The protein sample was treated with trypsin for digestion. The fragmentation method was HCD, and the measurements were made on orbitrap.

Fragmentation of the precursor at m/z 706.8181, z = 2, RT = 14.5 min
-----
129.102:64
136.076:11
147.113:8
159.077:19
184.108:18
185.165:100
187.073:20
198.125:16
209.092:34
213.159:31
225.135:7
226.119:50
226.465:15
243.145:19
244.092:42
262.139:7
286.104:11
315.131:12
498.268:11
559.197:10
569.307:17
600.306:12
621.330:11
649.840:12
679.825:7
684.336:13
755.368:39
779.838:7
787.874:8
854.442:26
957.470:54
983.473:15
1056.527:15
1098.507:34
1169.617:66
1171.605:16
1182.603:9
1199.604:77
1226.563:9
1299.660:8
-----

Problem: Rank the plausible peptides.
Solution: DAGADEVADAHVDK (confident, 99%)

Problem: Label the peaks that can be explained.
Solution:
y1 +K 147.113
y2 +D 262.139
y4 +HV 498.268
y5 +A 569.307
y6 +D 684.336
y7 +A 755.368
y8 +V 854.442
y9 +E 983.473
y10 +D 1098.507
y12 +GA 1226.563
b2 +DA 187.073
b3 +G 244.092
b4 +A 315.131
b6 +DE 559.197
y1-H2O 129.102
a2 159.077

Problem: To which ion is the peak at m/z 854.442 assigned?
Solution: You are looking at y8 at m/z 854.442, which corresponds to the last 8 residues (VADAHVDK), charge 1+.

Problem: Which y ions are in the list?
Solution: y1, y2, y4, y5, y6, y7, y8, y9, y10 and y12.

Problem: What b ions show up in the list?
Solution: b2, b3, b4 and b6.

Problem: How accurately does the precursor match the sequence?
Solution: Compared with the calculated m/z (706.8181), the error amounts to +0.1 ppm.